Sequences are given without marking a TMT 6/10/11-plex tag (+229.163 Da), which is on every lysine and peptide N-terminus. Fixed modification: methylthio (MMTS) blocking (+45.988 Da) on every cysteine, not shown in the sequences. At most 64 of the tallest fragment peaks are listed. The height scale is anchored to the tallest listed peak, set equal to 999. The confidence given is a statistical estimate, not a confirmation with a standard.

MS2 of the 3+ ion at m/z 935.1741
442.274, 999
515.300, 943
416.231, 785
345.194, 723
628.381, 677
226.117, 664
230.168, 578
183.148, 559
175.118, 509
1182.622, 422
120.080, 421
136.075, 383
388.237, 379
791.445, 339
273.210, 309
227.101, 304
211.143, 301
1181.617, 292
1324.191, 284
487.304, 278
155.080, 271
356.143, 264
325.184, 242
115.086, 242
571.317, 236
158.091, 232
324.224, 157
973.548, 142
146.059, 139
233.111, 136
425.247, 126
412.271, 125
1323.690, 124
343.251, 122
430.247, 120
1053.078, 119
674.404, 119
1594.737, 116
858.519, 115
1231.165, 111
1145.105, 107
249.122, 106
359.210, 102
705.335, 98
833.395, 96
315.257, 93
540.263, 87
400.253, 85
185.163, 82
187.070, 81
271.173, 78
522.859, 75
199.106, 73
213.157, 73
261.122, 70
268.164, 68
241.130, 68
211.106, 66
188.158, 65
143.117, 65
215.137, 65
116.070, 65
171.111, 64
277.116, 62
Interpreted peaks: imm(F) (120.08), imm(Y) (136.08), internal AV-CO (143.12), internal PG (155.08), y(1)-NH3 (158.09), internal AV (171.11), y(1) (175.12), internal PI-CO (183.15), internal VI-CO (185.16), internal EP-CO (199.11), internal PI (211.14), internal VI (213.16), internal EP (227.10), cleaved tag (230.17), internal FT (249.12), internal YP (261.12), internal PGL (268.16), y(2)-NH3 (271.17), internal EF (277.12), internal PIL (324.22), b(1) (345.19), internal EEP (356.14), a(2) (388.24), b(2) (416.23), y(4)-NH3 (425.25), y(4) (442.27), a(3) (487.30), b(3) (515.30), y(5) (571.32), b(4) (628.38), b(5) (791.45), y(19)++ (1145.11), b(18)++ (1181.62)
ID: DAVIYPILVEFTREVEEEPGLR (confidence 0.90)
PTMs: only the fixed ones; Formula: C125[13C]4H204N29[15N]O39; Precursor error: -0.1 ppm; Matched intensity: 69%; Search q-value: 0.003; Observed mass: 2802.500 Da; Order not shown by the fragments: P6-E17, P19-L21

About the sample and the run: The study covers Mus musculus and Rattus norvegicus. The protein sample was treated with trypsin for digestion. The instrument in this experiment was Q Exactive HF.